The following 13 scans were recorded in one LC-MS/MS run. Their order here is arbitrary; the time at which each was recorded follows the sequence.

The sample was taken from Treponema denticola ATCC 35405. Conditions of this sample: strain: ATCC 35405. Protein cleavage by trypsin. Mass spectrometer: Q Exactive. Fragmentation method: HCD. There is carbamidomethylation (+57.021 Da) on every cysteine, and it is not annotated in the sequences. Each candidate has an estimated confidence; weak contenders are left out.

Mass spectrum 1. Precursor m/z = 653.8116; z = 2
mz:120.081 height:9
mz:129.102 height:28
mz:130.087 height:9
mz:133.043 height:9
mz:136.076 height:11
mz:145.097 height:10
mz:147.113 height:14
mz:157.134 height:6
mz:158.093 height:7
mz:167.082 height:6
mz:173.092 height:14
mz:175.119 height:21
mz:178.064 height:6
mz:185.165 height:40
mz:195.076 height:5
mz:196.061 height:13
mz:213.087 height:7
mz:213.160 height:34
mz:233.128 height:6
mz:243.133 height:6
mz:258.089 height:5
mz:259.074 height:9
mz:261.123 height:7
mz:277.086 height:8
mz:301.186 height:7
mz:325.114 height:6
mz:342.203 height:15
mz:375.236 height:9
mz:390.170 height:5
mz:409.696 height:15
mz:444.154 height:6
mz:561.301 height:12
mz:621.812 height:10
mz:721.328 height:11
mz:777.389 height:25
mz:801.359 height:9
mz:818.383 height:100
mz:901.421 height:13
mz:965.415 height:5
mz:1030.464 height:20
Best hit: VLEM[Oxidation]PCGELSR (prob. 99%)
Explained peaks:
175.119 y1 +R
375.236 y3 +LS
561.301 y5 +GE
721.328 y6 +C
818.383 y7 +P
409.696 y7++
965.415 y8 +M[Oxidation]
213.160 b2 +VL
342.203 b3 +E
158.093 y1-NH3
801.359 y7-NH3
901.421 y8-CH4SO
1030.464 y9-CH4SO
185.165 a2
621.812 parent-CH4SO++
243.133 internal LE
258.089 internal PC
259.074 internal EM[Oxidation]-H2O
277.086 internal EM[Oxidation]
390.170 internal LEM[Oxidation]
444.154 internal PCGE
133.043 immonium C(cam)
Eluted at 42.0 min

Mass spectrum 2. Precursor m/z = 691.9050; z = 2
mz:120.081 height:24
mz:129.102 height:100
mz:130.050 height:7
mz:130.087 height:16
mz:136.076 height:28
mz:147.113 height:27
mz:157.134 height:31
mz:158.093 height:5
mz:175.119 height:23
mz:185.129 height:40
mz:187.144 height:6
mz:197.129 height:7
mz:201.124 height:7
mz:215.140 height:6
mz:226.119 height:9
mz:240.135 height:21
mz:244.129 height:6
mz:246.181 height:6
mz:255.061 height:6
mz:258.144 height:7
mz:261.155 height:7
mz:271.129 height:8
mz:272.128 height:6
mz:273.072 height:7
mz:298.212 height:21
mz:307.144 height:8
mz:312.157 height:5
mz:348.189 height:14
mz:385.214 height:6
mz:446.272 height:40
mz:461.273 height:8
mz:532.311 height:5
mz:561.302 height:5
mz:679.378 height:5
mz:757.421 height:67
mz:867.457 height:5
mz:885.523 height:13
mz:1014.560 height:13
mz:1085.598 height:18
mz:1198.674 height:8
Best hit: ALLAEKPVDLGTR (prob. 99%)
Explained peaks:
175.119 y1 +R
446.272 y4 +LGT
561.302 y5 +D
757.421 y7 +PV
885.523 y8 +K
1014.560 y9 +E
1085.598 y10 +A
1198.674 y11 +L
185.129 b2 +AL
298.212 b3 +L
158.093 y1-NH3
157.134 a2
197.129 internal PV
240.135 internal EK-H2O
258.144 internal EK
312.157 internal PVD
Eluted at 52.5 min

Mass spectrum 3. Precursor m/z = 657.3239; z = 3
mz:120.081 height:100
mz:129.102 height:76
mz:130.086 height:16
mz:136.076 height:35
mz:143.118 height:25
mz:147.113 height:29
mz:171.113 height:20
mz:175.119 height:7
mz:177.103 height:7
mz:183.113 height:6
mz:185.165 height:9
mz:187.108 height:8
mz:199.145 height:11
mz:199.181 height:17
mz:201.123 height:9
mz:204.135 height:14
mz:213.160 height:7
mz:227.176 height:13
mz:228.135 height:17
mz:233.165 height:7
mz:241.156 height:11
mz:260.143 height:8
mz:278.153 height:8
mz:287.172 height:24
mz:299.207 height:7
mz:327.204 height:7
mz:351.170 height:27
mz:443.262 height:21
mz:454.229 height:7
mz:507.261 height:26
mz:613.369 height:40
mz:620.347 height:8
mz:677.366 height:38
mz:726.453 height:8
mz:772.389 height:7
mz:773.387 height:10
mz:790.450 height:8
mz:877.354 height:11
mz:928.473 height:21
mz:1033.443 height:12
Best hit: MKVENCDVGFIGLGVM[Oxidation]GK (prob. 99%)
Explained peaks:
147.113 y1 +K
204.135 y2 +G
351.170 y3 +M[Oxidation]
507.261 y5 +GV
620.347 y6 +L
677.366 y7 +G
790.450 y8 +I
260.143 b2 +MK
877.354 b7
1033.443 b9 +VG
129.102 y1-H2O
130.086 y1-NH3
187.108 y2-NH3
287.172 y3-CH4SO
443.262 y5-CH4SO
613.369 y7-CH4SO
726.453 y8-CH4SO
143.118 internal IG-CO
171.113 internal IG
228.135 internal GLG
327.204 internal GLGV
120.081 immonium F
Eluted at 66.3 min

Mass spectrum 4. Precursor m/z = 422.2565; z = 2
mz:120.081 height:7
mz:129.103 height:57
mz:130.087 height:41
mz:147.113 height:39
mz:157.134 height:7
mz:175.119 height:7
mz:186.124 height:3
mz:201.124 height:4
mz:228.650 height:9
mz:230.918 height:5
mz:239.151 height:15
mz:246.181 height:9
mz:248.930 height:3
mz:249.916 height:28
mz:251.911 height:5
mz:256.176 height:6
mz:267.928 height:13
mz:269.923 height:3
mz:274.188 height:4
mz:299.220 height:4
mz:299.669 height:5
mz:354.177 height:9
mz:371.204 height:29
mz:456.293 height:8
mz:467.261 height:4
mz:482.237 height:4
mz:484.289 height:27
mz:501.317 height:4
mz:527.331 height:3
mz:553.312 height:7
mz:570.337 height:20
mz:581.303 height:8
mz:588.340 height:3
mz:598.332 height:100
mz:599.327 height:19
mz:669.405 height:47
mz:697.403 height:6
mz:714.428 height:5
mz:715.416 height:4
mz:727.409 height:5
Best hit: VRDINVK (prob. 99%)
Explained peaks:
147.113 y1 +K
246.181 y2 +V
588.340 y5 +DIN
256.176 b2 +VR
371.204 b3 +D
484.289 b4 +I
598.332 b5 +N
299.669 b5++
697.403 b6 +V
129.103 y1-H2O
130.087 y1-NH3
727.409 y6-NH3
239.151 b2-NH3
354.177 b3-NH3
467.261 b4-NH3
581.303 b5-NH3
456.293 a4
570.337 a5
669.405 a6
Eluted at 24.0 min

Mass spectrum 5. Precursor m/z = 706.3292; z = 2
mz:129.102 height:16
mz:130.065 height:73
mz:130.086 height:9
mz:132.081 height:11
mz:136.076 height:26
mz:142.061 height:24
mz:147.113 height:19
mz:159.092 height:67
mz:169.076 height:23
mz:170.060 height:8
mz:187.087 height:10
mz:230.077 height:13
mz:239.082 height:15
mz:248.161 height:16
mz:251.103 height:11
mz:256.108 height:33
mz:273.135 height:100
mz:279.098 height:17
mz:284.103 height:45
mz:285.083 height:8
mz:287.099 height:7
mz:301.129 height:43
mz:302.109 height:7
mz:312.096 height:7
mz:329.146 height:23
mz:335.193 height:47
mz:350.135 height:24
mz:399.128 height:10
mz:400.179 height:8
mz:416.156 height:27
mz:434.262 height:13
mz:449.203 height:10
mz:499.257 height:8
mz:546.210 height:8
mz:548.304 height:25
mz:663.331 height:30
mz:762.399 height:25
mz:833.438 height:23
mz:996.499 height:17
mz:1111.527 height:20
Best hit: NWDYAVDNVSTK (prob. 98%)
Explained peaks:
147.113 y1 +K
248.161 y2 +T
335.193 y3 +S
434.262 y4 +V
548.304 y5 +N
663.331 y6 +D
762.399 y7 +V
833.438 y8 +A
996.499 y9 +Y
1111.527 y10 +D
301.129 b2 +NW
416.156 b3 +D
129.102 y1-H2O
130.086 y1-NH3
284.103 b2-NH3
399.128 b3-NH3
273.135 a2
230.077 internal DN
251.103 internal DY-CO
279.098 internal DY
329.146 internal VDN
350.135 internal DYA
449.203 internal DYAV
136.076 immonium Y
159.092 immonium W
Eluted at 53.7 min

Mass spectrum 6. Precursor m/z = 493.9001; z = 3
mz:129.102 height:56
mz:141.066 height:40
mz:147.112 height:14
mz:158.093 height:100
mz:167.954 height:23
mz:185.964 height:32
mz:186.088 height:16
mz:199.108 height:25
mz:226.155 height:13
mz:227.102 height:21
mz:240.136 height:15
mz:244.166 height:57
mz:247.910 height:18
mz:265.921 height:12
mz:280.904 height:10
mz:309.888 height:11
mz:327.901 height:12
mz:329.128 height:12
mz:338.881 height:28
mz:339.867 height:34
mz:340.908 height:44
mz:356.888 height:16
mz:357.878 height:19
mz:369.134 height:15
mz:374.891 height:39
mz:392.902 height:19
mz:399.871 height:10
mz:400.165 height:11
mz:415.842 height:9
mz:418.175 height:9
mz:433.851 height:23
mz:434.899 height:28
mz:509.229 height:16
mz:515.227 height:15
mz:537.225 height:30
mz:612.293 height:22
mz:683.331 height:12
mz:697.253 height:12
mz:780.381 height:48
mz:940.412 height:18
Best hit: NAPEKCPACAHPK (prob. 99%)
Explained peaks:
147.112 y1 +K
244.166 y2 +P
612.293 y5 +CAH
683.331 y6 +A
780.381 y7 +P
940.412 y8 +C
186.088 b2 +NA
129.102 y1-H2O
226.155 y2-H2O
158.093 a2
329.128 internal CPA
369.134 internal CAH
400.165 internal PACA
418.175 internal EKC
515.227 internal PEKC
537.225 internal PACAH
Eluted at 18.2 min

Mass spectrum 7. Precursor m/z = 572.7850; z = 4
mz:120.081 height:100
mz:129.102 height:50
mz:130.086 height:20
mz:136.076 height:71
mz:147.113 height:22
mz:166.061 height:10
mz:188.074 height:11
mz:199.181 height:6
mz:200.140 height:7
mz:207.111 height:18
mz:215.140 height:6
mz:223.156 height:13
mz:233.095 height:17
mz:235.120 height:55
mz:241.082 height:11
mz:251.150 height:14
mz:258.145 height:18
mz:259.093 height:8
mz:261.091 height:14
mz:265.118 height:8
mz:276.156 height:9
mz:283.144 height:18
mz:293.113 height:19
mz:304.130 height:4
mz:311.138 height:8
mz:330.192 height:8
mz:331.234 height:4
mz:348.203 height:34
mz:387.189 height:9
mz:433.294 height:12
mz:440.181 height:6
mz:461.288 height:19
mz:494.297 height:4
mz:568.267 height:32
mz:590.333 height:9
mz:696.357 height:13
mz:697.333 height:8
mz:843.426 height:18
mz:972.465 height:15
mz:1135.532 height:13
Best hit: LPHILEESSFYEFKYEEK (prob. 99%)
Explained peaks:
147.113 y1 +K
276.156 y2 +E
568.267 y4 +YE
696.357 y5 +K
843.426 y6 +F
972.465 y7 +E
1135.532 y8 +Y
348.203 b3 +LPH
461.288 b4 +I
129.102 y1-H2O
130.086 y1-NH3
258.145 y2-H2O
387.189 y3-H2O
330.192 b3-H2O
433.294 a4
223.156 internal HI-CO
235.120 internal PH
241.082 internal EE-H2O
251.150 internal HI
259.093 internal EE
265.118 internal YE-CO
283.144 internal FY-CO
293.113 internal YE
311.138 internal FY
440.181 internal FYE
590.333 internal PHILE
120.081 immonium F
136.076 immonium Y
Eluted at 72.4 min

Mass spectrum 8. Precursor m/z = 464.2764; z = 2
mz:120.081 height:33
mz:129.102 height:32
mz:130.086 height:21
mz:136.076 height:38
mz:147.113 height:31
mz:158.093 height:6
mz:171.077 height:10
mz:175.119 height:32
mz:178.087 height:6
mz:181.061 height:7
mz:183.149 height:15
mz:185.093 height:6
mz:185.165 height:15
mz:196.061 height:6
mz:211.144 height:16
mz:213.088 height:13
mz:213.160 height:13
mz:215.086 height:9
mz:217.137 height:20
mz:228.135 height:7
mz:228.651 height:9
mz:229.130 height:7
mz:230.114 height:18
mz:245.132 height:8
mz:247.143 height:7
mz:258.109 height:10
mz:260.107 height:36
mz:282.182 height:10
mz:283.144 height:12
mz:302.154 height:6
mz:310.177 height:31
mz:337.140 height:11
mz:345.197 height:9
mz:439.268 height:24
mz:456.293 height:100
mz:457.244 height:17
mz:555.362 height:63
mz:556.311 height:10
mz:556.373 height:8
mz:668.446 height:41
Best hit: AGMIVPLAR (prob. 99%)
Explained peaks:
175.119 y1 +R
456.293 y4 +PLA
228.651 y4++
555.362 y5 +V
668.446 y6 +I
260.107 b3 +AGM
158.093 y1-NH3
229.130 y2-NH3
439.268 y4-NH3
183.149 internal PL-CO
185.165 internal IV-CO
211.144 internal PL
213.160 internal IV
217.137 internal MI-CO
245.132 internal MI
282.182 internal PLA
302.154 internal GMI
Eluted at 58.4 min

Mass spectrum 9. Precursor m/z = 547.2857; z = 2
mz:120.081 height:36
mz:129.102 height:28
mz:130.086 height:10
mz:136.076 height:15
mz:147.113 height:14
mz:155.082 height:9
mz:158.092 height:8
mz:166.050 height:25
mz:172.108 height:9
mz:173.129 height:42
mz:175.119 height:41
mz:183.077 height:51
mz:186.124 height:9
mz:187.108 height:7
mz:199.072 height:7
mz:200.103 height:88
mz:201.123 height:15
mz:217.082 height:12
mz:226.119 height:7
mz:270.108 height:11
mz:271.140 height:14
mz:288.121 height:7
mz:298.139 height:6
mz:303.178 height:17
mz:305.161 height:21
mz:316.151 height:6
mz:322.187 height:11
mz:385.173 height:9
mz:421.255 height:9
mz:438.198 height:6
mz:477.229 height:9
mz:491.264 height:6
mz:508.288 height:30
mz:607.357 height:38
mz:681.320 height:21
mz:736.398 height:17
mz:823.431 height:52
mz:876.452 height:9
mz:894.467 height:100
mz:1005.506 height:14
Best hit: AQASEVSVFR (prob. 99%)
Explained peaks:
175.119 y1 +R
322.187 y2 +F
421.255 y3 +V
508.288 y4 +S
607.357 y5 +V
736.398 y6 +E
823.431 y7 +S
894.467 y8 +A
200.103 b2 +AQ
271.140 b3 +A
158.092 y1-NH3
305.161 y2-NH3
491.264 y4-NH3
876.452 y8-H2O
1005.506 y9-NH3
183.077 b2-NH3
172.108 a2
187.108 internal VS
199.072 internal SE-H2O
217.082 internal SE
270.108 internal ASE-H2O
288.121 internal ASE
298.139 internal SEV-H2O
316.151 internal SEV
120.081 immonium F
Eluted at 44.4 min

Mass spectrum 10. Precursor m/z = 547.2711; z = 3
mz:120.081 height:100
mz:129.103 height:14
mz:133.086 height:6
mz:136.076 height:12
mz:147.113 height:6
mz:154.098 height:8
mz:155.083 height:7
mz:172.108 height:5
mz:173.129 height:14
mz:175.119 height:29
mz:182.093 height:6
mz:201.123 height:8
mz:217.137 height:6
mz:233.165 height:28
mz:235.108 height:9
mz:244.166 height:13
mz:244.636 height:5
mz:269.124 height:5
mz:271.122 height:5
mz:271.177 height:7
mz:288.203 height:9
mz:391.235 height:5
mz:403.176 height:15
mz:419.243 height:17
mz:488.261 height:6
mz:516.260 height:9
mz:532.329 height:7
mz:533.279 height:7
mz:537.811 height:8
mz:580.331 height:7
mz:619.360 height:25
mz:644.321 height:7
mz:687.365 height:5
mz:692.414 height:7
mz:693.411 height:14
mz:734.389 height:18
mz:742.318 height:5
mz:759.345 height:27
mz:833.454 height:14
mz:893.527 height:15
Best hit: MRDIQDFDSLMIR (prob. 99%)
Explained peaks:
175.119 y1 +R
288.203 y2 +I
419.243 y3 +M
532.329 y4 +L
619.360 y5 +S
734.389 y6 +D
403.176 b3 +MRD
516.260 b4 +I
644.321 b5 +Q
759.345 b6 +D
271.177 y2-NH3
271.122 b2-NH3
742.318 b6-NH3
173.129 internal SL-CO
201.123 internal SL
120.081 immonium F
Eluted at 72.5 min

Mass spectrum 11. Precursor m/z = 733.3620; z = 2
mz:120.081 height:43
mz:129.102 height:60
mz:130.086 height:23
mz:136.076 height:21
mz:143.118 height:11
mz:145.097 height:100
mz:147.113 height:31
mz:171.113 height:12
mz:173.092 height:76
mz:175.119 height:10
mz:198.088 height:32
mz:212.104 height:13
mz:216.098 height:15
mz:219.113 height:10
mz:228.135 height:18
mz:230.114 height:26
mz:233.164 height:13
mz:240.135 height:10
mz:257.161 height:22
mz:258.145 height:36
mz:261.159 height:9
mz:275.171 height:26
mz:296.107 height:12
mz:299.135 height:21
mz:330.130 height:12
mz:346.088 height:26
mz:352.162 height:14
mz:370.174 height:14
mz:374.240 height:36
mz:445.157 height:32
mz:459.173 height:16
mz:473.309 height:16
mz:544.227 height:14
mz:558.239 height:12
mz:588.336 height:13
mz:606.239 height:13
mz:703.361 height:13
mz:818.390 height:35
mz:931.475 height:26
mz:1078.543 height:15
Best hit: TAGSAFIDDDVVQK (prob. 99%)
Explained peaks:
147.113 y1 +K
275.171 y2 +Q
374.240 y3 +V
473.309 y4 +V
588.336 y5 +D
703.361 y6 +D
818.390 y7 +D
931.475 y8 +I
1078.543 y9 +F
173.092 b2 +TA
230.114 b3 +G
129.102 y1-H2O
130.086 y1-NH3
257.161 y2-H2O
258.145 y2-NH3
212.104 b3-H2O
299.135 b4-H2O
370.174 b5-H2O
145.097 a2
198.088 internal AGS-H2O
216.098 internal AGS
219.113 internal AF
228.135 internal VQ
233.164 internal FI-CO
261.159 internal FI
330.130 internal DDV
346.088 internal DDD
445.157 internal DDDV
459.173 internal IDDD
120.081 immonium F
Eluted at 54.7 min

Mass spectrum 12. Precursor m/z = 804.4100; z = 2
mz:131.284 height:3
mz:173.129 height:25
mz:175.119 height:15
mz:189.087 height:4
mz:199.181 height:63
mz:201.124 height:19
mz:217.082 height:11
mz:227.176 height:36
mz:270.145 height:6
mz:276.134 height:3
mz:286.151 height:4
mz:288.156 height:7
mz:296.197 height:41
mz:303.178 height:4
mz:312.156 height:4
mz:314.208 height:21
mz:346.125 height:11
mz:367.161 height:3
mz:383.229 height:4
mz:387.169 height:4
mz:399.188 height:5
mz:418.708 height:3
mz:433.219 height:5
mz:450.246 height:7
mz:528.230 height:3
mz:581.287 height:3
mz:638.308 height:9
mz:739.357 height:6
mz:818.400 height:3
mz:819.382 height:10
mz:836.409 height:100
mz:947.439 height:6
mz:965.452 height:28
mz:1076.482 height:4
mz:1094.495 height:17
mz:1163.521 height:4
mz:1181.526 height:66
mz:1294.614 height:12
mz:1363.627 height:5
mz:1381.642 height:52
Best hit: IISISEEPTGMFQR (prob. 99%)
Explained peaks:
175.119 y1 +R
303.178 y2 +Q
450.246 y3 +F
581.287 y4 +M
638.308 y5 +G
739.357 y6 +T
836.409 y7 +P
418.708 y7++
965.452 y8 +E
1094.495 y9 +E
1181.526 y10 +S
1294.614 y11 +I
1381.642 y12 +S
227.176 b2 +II
314.208 b3 +S
286.151 y2-NH3
433.219 y3-NH3
818.400 y7-H2O
819.382 y7-NH3
947.439 y8-H2O
1076.482 y9-H2O
1163.521 y10-H2O
1363.627 y12-H2O
296.197 b3-H2O
199.181 a2
173.129 internal IS-CO
189.087 internal SE-CO
201.124 internal IS
217.082 internal SE
270.145 internal SIS-H2O
276.134 internal FQ
288.156 internal SIS
346.125 internal SEE
387.169 internal PTGM
Eluted at 70.4 min

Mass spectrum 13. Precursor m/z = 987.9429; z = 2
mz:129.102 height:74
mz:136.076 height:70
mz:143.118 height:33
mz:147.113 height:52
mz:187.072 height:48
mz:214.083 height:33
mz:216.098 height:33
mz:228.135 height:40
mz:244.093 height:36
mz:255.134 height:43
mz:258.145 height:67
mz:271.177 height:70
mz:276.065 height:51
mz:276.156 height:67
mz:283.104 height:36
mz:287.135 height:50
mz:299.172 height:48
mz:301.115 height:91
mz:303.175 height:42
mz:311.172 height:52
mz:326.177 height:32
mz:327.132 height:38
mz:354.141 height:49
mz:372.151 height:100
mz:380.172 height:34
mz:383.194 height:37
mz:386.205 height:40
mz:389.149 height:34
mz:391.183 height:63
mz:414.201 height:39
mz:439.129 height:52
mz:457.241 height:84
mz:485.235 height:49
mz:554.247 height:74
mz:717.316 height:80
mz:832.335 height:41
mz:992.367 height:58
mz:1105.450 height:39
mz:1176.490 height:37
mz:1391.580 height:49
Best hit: ADAGGIVSQALCDYYDEK (prob. 99%)
Explained peaks:
147.113 y1 +K
276.156 y2 +E
391.183 y3 +D
554.247 y4 +Y
717.316 y5 +Y
832.335 y6 +D
992.367 y7 +C
1105.450 y8 +L
1176.490 y9 +A
1391.580 y11 +SQ
187.072 b2 +AD
372.151 b5 +AGG
485.235 b6 +I
129.102 y1-H2O
258.145 y2-H2O
354.141 b5-H2O
457.241 a6
216.098 internal SQ
228.135 internal GGI
244.093 internal DAG
276.065 internal CD
287.135 internal SQA
299.172 internal AGGI
301.115 internal DAGG
327.132 internal YY
386.205 internal VSQA
389.149 internal LCD
439.129 internal CDY
136.076 immonium Y
Eluted at 76.0 min